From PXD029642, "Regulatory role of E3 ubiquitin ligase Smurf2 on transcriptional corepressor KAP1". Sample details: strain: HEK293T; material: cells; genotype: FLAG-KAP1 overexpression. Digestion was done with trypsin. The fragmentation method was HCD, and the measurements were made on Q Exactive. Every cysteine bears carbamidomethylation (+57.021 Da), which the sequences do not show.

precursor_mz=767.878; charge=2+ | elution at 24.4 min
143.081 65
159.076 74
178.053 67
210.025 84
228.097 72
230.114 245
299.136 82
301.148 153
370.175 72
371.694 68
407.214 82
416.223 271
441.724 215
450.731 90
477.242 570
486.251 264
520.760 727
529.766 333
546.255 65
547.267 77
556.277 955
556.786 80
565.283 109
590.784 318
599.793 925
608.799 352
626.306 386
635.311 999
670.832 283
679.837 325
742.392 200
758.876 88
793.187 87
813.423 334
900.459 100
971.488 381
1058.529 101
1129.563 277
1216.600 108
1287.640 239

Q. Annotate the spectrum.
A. 635.311 y8; 416.223 b4; 742.392 b8; 813.423 b9; 407.214 b9²⁺; 900.459 b10; 450.731 b10²⁺; 971.488 b11; 486.251 b11²⁺; 1058.529 b12; 529.766 b12²⁺; 1129.563 b13; 565.283 b13²⁺; 1216.600 b14; 608.799 b14²⁺; 1287.640 b15; 679.837 b16²⁺; 159.076 y2-H2O; 230.114 y3-H2O; 301.148 y4-H2O; 546.255 y7-H2O; 441.724 b10-H2O²⁺; 477.242 b11-H2O²⁺; 520.760 b12-H2O²⁺; 556.277 b13-H2O²⁺; 599.793 b14-H2O²⁺; 670.832 b16-H2O²⁺; 758.876 p-H2O²⁺; 143.081 int. AA

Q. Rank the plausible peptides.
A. RSTAPSAAASASASAAAS (confidence 99%)

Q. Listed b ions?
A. b4, b8, b9, b10, b11, b12, b13, b14, b15 and b16.

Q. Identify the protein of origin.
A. Transcription intermediary factor 1-beta (TRIM28, Q13263), residues 32 to 49.

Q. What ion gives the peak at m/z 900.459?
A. The signal at m/z 900.459 is annotated b10: the first 10 residues (RSTAPSAAAS), charge 1+.

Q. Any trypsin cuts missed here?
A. Uncut after R1; total 1.